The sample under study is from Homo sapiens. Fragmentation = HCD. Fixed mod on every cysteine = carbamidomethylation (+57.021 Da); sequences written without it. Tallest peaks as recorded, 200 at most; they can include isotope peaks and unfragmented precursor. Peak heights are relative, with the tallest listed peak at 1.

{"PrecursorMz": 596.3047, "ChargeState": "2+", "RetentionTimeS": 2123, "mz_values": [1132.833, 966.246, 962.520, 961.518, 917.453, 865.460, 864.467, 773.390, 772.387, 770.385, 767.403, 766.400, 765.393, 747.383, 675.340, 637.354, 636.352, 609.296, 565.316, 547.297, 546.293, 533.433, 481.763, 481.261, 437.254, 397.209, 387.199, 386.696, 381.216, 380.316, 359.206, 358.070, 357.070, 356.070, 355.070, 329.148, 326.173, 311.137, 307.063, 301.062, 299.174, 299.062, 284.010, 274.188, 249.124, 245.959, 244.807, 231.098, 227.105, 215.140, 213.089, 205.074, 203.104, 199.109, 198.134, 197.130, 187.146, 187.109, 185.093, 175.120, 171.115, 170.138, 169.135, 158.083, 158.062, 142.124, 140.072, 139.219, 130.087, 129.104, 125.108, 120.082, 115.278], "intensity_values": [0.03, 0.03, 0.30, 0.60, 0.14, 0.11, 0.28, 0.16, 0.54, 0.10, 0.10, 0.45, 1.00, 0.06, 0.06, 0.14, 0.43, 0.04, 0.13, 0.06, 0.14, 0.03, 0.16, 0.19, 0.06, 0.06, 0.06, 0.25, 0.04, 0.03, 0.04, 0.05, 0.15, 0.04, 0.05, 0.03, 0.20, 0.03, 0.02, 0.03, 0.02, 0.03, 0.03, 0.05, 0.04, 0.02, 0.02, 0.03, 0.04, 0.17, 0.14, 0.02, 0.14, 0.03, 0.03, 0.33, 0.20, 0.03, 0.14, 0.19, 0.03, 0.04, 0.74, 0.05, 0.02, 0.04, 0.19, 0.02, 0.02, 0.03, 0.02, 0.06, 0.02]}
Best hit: ETPVEAQYVR
Certainty: confident, 99%
Modified residues: none | Formula: C52H82N14O18 | Theoretical neutral mass: 1190.5932 Da | Bond coverage: 8 of 9 | Organism: Homo sapiens | Observed mass: 1190.595 Da
Explained peaks: 169.135 -> PV-CO internal, 170.138 -> PV-CO internal M+1, 171.115 -> TP-CO internal, 175.120 -> y1+, 197.130 -> PV internal, 198.134 -> PV internal M+1, 199.109 -> TP internal, 203.104 -> a2+, 213.089 -> b2-H2O+, 231.098 -> b2+, 274.188 -> y2+, 311.137 -> EAQ-H2O internal, 326.173 -> PVE internal, 329.148 -> EAQ internal, 397.209 -> PVEA internal, 437.254 -> y3+, 481.261 -> y8++, 481.763 -> y8++ M+1, 565.316 -> y4+, 609.296 -> b6-H2O+, 636.352 -> y5+, 637.354 -> y5+ M+1, 747.383 -> y6-H2O+, 765.393 -> y6+, 766.400 -> y6+ M+1, 767.403 -> y6+ M+2, 864.467 -> y7+, 961.518 -> y8+, 962.520 -> y8+ M+1